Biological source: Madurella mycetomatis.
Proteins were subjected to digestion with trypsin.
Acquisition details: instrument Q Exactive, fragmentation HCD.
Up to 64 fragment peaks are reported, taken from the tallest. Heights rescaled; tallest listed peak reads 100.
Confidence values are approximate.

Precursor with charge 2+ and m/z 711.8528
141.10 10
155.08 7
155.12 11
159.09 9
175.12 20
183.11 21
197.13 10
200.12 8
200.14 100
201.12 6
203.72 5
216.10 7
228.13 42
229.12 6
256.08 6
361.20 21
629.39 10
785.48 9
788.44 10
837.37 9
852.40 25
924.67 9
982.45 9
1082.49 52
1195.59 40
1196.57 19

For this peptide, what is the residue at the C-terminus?
Arginine (R).

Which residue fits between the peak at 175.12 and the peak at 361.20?
The difference is 186.08, which corresponds to tryptophan (W), residue mass 186.08.

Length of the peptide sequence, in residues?
A total of 11 residues.

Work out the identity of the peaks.
* 175.12 = y1
* 361.20 = y2
* 852.40 = y6
* 1082.49 = y8
* 1195.59 = y9
* 228.13 = b2
* 200.14 = a2
* 216.10 = internal TN
* 159.09 = imm. W

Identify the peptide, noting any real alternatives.
1. NIITEFTNEWR | 99%

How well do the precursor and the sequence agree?
The expected m/z is 711.8542, making the error -2.0 ppm.